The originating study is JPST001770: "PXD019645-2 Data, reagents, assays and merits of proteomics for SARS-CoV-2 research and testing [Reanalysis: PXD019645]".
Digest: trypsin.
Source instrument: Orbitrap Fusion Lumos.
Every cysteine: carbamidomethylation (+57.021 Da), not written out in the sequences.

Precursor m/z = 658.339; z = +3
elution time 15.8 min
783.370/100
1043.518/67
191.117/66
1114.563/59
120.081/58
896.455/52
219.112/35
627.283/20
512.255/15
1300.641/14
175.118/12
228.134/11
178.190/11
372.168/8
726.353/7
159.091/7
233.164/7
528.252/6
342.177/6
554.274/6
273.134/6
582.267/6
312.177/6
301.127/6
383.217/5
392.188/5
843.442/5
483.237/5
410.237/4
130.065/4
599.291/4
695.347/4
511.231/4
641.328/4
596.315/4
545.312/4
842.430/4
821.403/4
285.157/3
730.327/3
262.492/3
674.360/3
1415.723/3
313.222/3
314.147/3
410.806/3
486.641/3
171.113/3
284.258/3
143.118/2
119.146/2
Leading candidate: AFLGGLNWAFIGVDEAHR 0.99
Elemental formula: C92H133N25O24 | Monoisotopic mass: 1971.9955 Da | Bonds covered: 13 of 17 | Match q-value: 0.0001 | Precursor neutral mass: 1971.995 Da | Residues whose order the peaks leave open: A1-F2, G4-N7
Annotated peaks: y1 at 175.118, y2 at 312.177, y3 at 383.217, y4 at 512.255, y5 at 627.283, y5++ at 314.147, y6 at 726.353, y7 at 783.370, y7++ at 392.188, y8 at 896.455, y9 at 1043.518, y10 at 1114.563, y11 at 1300.641, y15++ at 821.403, b2 at 219.112, b8-NH3 at 842.430, a2 at 191.117, int(LG-CO) at 143.118, int(LG) at 171.113, int(LN) at 228.134, int(NW-CO) at 273.134, int(GLN) at 285.157, int(NW) at 301.127, int(GGLN) at 342.177, int(NWA) at 372.168, immonium F at 120.081, immonium W at 159.091